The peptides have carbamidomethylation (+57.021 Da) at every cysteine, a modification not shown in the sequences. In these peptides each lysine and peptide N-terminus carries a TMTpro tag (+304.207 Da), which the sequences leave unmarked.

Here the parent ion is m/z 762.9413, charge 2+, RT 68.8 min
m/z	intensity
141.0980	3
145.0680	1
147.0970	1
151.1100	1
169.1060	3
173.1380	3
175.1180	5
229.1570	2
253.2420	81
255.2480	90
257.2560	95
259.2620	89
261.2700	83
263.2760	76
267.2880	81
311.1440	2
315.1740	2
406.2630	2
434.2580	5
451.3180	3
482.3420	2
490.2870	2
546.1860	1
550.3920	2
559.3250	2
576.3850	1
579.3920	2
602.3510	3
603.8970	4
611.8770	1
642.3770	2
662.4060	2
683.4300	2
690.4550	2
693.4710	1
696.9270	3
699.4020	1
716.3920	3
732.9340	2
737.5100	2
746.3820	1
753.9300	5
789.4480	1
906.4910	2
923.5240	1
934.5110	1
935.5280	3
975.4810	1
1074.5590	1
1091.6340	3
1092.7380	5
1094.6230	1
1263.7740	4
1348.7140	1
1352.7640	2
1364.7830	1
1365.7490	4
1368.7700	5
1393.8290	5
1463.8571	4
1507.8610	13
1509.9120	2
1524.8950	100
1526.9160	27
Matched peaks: 451.3180 [y1 +K] | 550.3920 [y2 +V] | 923.5240 [y5 +NQM] | 1091.6340 [y7 +PA] | 434.2580 [b1 +E] | 602.3510 [b3 +PA] | 716.3920 [b4 +N] | 975.4810 [b6 +QM] | 1074.5590 [b7 +V] | 906.4910 [y5-NH3] | 406.2630 [a1] | 753.9300 [precursor-H2O++]
Top hit: EPANQMVK
Estimated confidence: 45%

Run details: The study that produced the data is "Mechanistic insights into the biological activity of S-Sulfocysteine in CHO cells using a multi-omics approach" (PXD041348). The biological material was derived from Cricetulus griseus. The sample was digested using trypsin. The spectra were recorded on timsTOF Pro.